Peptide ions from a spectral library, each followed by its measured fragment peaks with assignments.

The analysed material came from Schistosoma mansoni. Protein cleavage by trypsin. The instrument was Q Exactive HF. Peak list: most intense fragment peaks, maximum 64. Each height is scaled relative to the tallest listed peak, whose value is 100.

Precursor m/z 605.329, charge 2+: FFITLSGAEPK
84.081	10 Imm-K-NH3
86.097	100 Imm-L/I
88.962	6
94.409	4
97.072	4
99.735	6
102.055	4 Imm-E
112.594	7
120.081	61 Imm-F
128.106	5
133.043	6
136.075	38
147.112	5 y1
158.153	4
175.119	7
185.438	4
199.180	17
215.138	7 IT internal
226.154	5 y2-H2O
227.175	5
236.291	4
241.003	5
244.165	13 y2
255.145	7
257.196	9
267.150	27 a2
295.147	8 b2
400.206	10
400.257	13
400.292	19
500.264	12
588.294	8 y6
692.014	9
728.026	10
771.828	9
802.426	13 y8
819.417	23
840.592	10
915.511	12 y9
982.483	55
Est. probability: 99%

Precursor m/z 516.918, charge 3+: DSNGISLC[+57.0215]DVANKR
110.071	11
115.050	3
120.081	37
129.066	3
129.102	17
130.050	15
133.042	10 Imm-C(cam)
136.075	22
143.118	14 GI-CO internal
147.113	6
157.060	5
171.113	3 GI internal
172.071	11 NG internal
173.128	25 IS-CO internal
175.071	25 a2
175.119	21 y1
177.102	6
185.055	8 b2-H2O
201.123	10 IS internal
202.082	3 SN internal
203.066	8 b2
234.124	10
240.134	7 GIS-H2O internal
244.165	12
258.145	7 GIS internal
272.171	30
276.065	8 C[+57.0215]D internal
285.155	3 NGI internal
303.213	3 y2
327.167	7
355.197	4
374.131	3 b4
398.437	4
398.476	8
398.503	4
402.234	3
417.257	4 y3
424.183	11
442.193	3
464.252	4
488.292	29 y4
519.259	3
532.258	3
587.362	31 y5
627.316	3
630.294	3
633.300	4
648.301	11
658.343	4
686.355	3
702.387	43 y6
746.387	4
788.398	9
852.394	9
862.418	100 y7
975.500	24 y8
1045.516	4 y9-NH3
1062.533	46 y9
1073.216	3
1172.345	3
1192.408	3
1484.831	3
1593.772	22
1594.023	16
Est. probability: 99%

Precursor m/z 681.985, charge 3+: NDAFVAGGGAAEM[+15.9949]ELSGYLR
158.092	5 y1-NH3
167.081	5
173.128	5
175.119	35 y1
187.143	10
196.060	7
197.128	5
198.144	23
201.123	11
212.103	4
213.087	6
215.138	7
219.112	5
230.077	45 b2
242.076	5
243.108	10 AGGG internal
244.093	13
259.074	7
269.124	6
277.085	11
284.087	6 b3-NH3
288.202	7 y2
301.114	64 b3
314.146	7
317.175	7
401.677	5
417.219	69
448.182	18 b4
508.286	31 y4
515.220	5
532.246	53
549.279	5
595.319	100 y5
614.314	8
645.332	27
650.329	18
708.402	61 y6
714.351	9
727.397	22
732.361	91
788.463	16
831.430	33
837.447	57 y7
841.437	10
920.485	46 y8-CH4SO
953.461	5
960.473	34
970.476	59
984.482	13 y8
1031.515	8
1049.527	36 y9-CH4SO
1083.567	12
1087.628	11
1113.512	8 y9
1120.564	37 y10-CH4SO
1191.589	5
1212.604	21
1249.602	6
1306.627	5
1351.475	5
1363.644	5
1606.609	6
1606.835	10
1883.452	6
Est. probability: 99%